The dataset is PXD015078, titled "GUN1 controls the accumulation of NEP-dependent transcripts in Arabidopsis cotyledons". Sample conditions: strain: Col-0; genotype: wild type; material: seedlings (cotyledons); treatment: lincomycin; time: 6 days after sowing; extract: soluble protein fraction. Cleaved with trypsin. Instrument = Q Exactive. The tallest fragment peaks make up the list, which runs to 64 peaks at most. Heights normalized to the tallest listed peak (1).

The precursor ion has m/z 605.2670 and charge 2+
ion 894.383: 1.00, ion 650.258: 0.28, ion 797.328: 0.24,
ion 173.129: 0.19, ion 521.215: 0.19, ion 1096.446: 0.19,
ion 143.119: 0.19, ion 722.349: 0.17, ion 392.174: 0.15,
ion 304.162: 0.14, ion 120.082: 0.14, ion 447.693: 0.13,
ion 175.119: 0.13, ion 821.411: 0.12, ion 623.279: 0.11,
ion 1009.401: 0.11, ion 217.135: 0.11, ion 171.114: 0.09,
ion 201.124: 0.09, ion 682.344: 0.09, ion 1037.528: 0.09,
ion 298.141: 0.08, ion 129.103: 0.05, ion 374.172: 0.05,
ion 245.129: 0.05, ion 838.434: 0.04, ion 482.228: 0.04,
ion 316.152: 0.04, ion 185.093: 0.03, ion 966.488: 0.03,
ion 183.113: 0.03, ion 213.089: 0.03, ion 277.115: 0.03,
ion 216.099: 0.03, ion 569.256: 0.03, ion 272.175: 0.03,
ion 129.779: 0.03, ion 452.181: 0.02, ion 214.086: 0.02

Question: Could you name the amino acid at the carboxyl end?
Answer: R = arginine.

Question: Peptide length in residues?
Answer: 10 residues long.

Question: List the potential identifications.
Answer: ISDPFEEGC(cam)R [99%]

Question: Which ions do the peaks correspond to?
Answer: y1 175.12, y3 392.17, y4 521.22, y5 650.26, y6 797.33, y7 894.38, y7^2+ 447.69, y8 1009.40, y9 1096.45, b2 201.12, b3 316.15, b2-H2O 183.11, b3-H2O 298.14, a2 173.13, internal-DP-CO 185.09, internal-DP 213.09, internal-PF-CO 217.14, internal-PF 245.13, internal-PFE 374.17, F immonium 120.08

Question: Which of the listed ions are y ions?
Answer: y1, y3, y4, y5, y6, y7, y8 and y9.